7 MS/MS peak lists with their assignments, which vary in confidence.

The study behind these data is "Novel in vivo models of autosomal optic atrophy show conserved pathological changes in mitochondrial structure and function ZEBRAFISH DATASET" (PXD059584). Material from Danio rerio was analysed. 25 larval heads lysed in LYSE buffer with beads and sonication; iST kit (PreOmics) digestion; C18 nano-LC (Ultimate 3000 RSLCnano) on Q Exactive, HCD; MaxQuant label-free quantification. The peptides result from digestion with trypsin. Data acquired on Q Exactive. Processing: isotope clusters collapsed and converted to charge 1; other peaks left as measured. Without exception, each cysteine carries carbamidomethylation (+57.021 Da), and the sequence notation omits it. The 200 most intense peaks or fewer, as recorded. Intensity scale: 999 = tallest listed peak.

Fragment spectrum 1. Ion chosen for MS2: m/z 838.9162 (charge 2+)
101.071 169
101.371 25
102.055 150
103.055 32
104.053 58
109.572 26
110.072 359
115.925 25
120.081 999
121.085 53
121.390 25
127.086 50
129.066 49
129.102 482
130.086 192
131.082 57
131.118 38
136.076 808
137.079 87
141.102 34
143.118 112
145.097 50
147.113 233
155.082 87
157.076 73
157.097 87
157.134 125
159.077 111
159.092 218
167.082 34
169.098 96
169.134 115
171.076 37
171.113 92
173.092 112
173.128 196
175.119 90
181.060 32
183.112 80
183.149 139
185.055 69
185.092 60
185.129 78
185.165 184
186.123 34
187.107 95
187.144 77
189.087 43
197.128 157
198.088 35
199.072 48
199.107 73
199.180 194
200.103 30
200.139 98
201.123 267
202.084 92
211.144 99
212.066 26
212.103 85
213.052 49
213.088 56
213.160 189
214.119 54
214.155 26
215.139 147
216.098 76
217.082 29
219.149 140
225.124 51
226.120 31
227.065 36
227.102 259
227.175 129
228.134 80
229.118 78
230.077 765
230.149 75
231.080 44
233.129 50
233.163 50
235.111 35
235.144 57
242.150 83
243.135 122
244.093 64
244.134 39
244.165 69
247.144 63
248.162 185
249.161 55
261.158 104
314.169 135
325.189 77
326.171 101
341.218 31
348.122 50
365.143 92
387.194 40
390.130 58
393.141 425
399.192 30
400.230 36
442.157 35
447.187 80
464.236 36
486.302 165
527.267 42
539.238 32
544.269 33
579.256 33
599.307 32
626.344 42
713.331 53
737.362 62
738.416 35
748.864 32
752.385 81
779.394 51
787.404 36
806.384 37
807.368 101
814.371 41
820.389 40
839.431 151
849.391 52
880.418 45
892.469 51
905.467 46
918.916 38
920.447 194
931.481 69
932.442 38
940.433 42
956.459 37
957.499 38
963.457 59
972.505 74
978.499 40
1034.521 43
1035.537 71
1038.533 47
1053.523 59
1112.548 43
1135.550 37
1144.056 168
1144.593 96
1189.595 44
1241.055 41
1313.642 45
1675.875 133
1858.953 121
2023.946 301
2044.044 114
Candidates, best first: unknown
Neutral mass: 1675.818 Da

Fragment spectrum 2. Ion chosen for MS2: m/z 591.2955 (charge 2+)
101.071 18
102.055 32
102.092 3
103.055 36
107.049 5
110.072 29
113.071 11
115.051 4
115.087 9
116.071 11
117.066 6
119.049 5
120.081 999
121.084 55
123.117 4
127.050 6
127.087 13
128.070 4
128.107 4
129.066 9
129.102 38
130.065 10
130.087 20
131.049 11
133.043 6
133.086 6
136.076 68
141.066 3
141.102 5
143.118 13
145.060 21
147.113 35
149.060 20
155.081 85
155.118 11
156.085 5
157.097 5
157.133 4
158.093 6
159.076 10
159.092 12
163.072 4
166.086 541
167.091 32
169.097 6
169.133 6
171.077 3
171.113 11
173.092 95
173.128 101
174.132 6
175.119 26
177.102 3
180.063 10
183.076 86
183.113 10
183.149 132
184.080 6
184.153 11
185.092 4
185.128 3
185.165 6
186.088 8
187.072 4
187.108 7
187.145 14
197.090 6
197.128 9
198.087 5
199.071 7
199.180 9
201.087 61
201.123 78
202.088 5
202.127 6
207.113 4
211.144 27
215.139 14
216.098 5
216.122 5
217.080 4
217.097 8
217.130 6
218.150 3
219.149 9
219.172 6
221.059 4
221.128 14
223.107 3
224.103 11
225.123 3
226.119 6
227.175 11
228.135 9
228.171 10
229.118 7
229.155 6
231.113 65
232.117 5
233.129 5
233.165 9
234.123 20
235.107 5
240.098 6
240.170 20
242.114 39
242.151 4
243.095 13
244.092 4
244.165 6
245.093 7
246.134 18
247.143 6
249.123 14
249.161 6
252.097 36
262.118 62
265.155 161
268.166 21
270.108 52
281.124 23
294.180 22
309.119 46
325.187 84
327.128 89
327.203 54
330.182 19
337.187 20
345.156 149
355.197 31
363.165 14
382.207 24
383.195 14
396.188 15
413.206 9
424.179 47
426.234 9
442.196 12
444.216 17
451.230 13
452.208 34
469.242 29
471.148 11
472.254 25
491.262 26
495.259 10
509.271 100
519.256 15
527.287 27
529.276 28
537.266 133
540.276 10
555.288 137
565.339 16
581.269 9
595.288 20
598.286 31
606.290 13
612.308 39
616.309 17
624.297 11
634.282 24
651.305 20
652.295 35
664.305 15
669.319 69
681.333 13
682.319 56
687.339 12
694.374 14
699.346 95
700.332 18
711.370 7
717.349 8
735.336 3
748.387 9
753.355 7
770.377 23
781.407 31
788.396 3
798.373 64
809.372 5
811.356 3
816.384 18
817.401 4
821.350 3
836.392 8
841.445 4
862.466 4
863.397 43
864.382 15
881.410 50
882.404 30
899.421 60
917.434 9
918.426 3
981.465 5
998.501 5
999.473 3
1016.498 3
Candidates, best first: not identified
Neutral mass: 1180.576 Da

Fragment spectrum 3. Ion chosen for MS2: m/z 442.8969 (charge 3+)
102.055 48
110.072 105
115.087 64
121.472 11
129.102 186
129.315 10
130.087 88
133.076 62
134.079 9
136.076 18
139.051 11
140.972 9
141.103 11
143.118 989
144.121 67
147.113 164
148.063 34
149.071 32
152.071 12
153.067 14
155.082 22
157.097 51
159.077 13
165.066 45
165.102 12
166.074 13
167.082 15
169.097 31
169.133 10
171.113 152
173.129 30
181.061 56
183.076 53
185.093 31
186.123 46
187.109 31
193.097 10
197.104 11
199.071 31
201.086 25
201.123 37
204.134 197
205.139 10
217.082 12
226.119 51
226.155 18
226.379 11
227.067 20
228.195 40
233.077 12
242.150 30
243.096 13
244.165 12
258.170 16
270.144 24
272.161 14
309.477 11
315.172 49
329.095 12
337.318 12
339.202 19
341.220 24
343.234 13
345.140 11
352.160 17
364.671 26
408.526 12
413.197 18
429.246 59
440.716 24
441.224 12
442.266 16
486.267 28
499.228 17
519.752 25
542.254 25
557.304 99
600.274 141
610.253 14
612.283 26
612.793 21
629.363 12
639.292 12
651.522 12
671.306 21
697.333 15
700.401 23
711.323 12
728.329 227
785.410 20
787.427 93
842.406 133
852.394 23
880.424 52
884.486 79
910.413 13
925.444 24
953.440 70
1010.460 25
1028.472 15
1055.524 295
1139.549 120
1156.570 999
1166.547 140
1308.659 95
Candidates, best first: no reliable match
Neutral mass: 1325.669 Da

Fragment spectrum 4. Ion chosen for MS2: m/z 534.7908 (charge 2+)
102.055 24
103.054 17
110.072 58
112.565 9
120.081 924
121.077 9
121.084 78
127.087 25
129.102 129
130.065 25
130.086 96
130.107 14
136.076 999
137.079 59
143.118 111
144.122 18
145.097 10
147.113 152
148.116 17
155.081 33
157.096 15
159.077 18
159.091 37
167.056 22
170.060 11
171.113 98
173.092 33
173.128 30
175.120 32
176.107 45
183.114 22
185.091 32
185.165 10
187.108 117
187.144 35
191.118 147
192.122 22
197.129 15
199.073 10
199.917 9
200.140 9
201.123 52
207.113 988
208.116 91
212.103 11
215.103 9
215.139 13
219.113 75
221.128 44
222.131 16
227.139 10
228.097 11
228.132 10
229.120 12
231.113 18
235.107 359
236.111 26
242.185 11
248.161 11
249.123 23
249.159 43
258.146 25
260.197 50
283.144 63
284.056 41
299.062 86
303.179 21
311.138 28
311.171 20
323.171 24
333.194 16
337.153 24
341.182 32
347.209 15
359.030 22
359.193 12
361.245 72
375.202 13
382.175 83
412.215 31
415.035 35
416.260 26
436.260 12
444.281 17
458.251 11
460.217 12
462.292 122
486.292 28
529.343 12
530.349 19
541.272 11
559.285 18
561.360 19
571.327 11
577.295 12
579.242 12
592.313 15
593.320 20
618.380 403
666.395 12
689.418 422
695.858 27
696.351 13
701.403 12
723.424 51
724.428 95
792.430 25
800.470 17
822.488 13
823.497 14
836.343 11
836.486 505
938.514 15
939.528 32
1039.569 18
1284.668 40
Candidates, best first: unidentified
Neutral mass: 1067.567 Da

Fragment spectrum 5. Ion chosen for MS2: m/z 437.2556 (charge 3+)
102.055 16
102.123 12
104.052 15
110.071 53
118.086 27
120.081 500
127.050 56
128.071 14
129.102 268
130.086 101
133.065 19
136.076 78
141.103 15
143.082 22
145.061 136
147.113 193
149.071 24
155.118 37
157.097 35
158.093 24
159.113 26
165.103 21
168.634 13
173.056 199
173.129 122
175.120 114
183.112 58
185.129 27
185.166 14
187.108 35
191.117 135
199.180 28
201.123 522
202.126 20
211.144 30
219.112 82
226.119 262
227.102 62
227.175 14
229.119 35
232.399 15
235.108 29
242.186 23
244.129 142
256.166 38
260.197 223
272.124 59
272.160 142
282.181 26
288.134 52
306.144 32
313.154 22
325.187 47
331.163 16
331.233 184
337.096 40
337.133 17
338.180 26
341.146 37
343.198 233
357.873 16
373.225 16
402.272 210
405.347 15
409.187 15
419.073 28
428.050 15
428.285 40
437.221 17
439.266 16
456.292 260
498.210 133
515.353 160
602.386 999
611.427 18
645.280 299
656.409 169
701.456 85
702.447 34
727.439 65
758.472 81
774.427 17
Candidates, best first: unknown
Neutral mass: 1308.745 Da

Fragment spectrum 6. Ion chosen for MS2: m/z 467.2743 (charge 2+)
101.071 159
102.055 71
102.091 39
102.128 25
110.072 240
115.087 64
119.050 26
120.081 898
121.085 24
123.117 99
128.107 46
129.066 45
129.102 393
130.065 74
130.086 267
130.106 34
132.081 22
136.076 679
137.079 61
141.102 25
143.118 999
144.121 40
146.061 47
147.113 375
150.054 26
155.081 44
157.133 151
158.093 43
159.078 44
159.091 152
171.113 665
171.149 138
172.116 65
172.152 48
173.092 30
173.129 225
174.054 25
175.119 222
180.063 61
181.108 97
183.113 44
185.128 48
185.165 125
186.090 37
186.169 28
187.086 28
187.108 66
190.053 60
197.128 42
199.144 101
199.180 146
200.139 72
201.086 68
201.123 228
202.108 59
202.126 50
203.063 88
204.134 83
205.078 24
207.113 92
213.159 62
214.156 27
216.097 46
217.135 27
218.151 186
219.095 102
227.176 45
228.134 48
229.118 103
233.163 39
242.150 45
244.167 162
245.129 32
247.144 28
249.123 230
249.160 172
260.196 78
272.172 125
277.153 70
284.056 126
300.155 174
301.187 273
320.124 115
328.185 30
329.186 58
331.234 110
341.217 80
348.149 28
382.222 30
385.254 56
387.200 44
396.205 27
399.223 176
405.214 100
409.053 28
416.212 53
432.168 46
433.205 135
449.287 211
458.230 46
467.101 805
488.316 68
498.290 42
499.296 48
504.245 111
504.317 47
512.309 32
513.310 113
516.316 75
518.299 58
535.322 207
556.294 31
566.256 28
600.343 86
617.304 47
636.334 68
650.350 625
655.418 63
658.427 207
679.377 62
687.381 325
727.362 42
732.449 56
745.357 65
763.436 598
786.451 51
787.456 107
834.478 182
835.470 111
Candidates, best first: no reliable match
Neutral mass: 932.534 Da

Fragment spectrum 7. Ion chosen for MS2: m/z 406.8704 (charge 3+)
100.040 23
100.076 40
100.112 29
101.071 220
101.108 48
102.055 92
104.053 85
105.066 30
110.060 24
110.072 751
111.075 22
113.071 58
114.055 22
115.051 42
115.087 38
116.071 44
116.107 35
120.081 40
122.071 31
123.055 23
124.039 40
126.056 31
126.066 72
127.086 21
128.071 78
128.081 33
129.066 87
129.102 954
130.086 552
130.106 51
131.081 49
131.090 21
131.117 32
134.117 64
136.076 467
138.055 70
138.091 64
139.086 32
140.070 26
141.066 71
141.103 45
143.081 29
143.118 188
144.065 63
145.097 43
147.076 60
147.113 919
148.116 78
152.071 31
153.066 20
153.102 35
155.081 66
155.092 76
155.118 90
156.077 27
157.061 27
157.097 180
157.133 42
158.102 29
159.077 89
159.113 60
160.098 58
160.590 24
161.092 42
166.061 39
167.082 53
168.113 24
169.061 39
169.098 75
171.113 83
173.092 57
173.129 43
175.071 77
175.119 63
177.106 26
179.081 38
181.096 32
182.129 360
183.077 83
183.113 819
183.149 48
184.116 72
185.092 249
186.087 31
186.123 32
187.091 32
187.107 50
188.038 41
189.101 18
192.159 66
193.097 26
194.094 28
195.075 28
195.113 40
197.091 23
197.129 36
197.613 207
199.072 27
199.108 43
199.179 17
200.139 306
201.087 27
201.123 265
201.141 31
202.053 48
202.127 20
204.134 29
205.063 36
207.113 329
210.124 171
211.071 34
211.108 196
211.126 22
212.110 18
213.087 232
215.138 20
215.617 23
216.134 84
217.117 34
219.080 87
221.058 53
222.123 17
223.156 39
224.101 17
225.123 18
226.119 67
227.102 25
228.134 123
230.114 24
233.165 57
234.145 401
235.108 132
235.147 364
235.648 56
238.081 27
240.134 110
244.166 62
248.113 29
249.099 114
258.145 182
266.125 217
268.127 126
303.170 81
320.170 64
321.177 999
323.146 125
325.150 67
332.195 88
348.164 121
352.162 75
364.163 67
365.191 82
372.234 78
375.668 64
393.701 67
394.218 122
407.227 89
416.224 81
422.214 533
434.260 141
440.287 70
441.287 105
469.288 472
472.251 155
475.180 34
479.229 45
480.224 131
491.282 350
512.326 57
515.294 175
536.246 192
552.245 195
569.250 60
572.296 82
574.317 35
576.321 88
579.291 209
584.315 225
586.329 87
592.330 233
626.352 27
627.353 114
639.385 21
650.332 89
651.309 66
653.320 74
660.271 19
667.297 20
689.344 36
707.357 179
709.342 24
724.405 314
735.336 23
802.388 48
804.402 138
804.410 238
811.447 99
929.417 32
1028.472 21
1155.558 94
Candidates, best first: unknown
Neutral mass: 1217.589 Da